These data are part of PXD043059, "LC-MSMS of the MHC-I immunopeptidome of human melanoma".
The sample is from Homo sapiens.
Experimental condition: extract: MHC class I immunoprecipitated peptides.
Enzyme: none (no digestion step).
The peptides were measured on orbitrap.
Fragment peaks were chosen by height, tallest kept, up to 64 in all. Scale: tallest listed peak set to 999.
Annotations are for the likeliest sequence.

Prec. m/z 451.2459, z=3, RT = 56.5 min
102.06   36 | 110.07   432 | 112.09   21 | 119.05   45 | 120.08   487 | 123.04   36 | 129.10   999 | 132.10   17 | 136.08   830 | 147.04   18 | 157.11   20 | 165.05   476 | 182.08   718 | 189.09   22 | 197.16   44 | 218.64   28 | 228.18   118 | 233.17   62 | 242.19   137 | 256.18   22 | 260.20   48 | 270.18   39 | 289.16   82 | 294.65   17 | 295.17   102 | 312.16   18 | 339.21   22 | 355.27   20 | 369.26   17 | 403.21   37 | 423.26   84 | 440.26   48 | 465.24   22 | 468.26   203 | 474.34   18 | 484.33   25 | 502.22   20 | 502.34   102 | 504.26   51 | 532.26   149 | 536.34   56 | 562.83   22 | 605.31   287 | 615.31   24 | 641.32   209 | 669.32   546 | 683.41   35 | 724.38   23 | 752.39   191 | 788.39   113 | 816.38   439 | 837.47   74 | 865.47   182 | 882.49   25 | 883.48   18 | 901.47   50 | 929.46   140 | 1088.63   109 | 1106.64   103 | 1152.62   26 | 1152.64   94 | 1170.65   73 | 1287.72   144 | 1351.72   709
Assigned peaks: 102.06 -> imm E; 110.07 -> imm H; 112.09 -> imm R-NH3; 120.08 -> b_2-NH3++; 136.08 -> imm Y; 182.08 -> y_1; 228.18 -> a_2; 242.19 -> internal-IK; 256.18 -> b_2; 295.17 -> y_2; 339.21 -> b_3-CH4SO; 355.27 -> internal-IKL; 403.21 -> b_3; 423.26 -> y_3; 465.24 -> b_7++; 468.26 -> b_4-CH4SO; 502.34 -> internal-FIKL; 504.26 -> a_4; 532.26 -> b_4; 536.34 -> y_4; 605.31 -> b_5-CH4SO; 641.32 -> a_5; 669.32 -> b_5; 683.41 -> y_5; 752.39 -> b_6-CH4SO; 788.39 -> a_6; 816.38 -> b_6; 865.47 -> b_7-CH4SO; 901.47 -> a_7; 929.46 -> b_7; 1106.64 -> b_9-CH4SO; 1152.64 -> b_9-H2O; 1170.65 -> b_9; 1351.72 -> precursor
Likeliest peptide: RVM[Oxidation]EHFIKLY (0.99)
Mods: oxidation on M3 | Formula: C63H98N16O15S | Monoisotopic mass: 1350.7118 Da | Precursor mass error: +3.0 ppm | Matched intensity: 73% | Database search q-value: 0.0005 | From protein: Endoplasmic reticulum chaperone BiP (HSPA5, P11021)